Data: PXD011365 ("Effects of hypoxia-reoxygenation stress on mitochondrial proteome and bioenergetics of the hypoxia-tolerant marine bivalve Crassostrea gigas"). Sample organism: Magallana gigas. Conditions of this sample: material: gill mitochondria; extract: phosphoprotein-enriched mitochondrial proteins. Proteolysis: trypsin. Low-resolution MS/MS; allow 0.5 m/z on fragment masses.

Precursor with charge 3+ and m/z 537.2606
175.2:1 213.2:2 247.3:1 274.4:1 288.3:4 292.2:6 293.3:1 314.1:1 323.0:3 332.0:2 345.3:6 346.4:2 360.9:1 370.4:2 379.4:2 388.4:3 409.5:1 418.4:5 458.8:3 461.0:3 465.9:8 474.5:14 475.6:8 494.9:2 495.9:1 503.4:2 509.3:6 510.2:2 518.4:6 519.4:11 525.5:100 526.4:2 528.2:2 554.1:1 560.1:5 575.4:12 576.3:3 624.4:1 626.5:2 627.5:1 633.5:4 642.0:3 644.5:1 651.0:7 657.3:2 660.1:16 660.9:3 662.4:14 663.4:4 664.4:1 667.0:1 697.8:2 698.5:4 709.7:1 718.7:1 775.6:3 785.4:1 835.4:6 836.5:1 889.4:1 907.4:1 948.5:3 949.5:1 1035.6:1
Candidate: YKPDTN(+0.98)DLSTEAVR
Probability: 95%
Bonds covered: 6 of 13
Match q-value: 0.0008
Residues whose order the peaks leave open: Y1-K2, P3-D7, A12-R14
Matched peaks:
| m/z | ion |
|---|---|
| 660.1 | y12^2+ or b12-18^2+ |
| 474.5 | y4 |
| 662.4 | y6 |
| 575.4 | y5 |
| 465.9 | b8-18^2+ |
| 651.0 | y12-18^2+ |
| 835.4 | b7 |
| 518.4 | b9^2+ |
| 345.3 | y3 |
| 509.3 | b9-18^2+ |
| 292.2 | b2 |
| 418.4 | b7^2+ |
| 663.4 | y6 isotope |
| 288.3 | y5^2+ |
| 633.5 | b11^2+ |
| 948.5 | b8 |
| 388.4 | y7^2+ |
| 576.3 | y5 isotope |
| 775.6 | y7 |
| 836.5 | b7 isotope |
| 949.5 | b8 isotope |